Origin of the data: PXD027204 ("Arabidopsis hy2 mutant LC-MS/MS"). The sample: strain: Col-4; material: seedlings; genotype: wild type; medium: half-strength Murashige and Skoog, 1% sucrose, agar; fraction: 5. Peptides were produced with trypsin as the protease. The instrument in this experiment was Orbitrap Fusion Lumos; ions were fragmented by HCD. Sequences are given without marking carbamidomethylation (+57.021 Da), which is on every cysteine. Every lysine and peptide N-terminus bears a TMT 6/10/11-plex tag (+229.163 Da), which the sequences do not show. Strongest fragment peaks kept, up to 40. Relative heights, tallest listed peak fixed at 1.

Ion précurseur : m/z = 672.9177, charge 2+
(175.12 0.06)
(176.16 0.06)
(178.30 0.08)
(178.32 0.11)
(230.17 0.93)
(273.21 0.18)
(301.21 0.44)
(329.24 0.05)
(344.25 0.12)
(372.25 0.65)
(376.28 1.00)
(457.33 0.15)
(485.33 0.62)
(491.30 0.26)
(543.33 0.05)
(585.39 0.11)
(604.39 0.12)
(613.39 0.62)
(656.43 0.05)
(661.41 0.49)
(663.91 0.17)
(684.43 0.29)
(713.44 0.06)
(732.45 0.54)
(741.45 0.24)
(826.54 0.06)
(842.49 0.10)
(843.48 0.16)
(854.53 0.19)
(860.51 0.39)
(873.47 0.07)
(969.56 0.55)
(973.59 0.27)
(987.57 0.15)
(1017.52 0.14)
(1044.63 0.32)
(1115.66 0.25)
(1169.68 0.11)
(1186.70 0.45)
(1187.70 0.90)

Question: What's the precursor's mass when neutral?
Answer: Taking the proton mass 1.00728 off the m/z and then multiplying by 2 gives 1343.821 Da.

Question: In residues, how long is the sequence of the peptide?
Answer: 9 residues in total.

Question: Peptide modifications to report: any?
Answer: Nope.

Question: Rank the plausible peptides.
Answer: AALQAGIDK (confidence 99%)

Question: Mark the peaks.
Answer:
230.17 → whole tag
273.21 → a1
301.21 → b1
344.25 → a2
372.25 → b2
376.28 → y1
457.33 → a3
485.33 → b3
491.30 → y2
585.39 → a4
604.39 → y3
613.39 → b4
656.43 → a5
661.41 → y4
663.91 → precursor-18^2
684.43 → b5
732.45 → y5
741.45 → b6
826.54 → a7
842.49 → y6-18
843.48 → y6-17
854.53 → b7
860.51 → y6
969.56 → b8
973.59 → y7
1044.63 → y8

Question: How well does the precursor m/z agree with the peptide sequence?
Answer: Error in ppm: +2.2 (calculated m/z 672.9162).

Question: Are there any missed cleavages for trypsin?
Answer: No missed sites.

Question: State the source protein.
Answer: Chaperonin 60 subunit alpha 1, chloroplastic (CPN60A1, P21238), residues 59 to 67 (other genes whose proteins hold it: 1).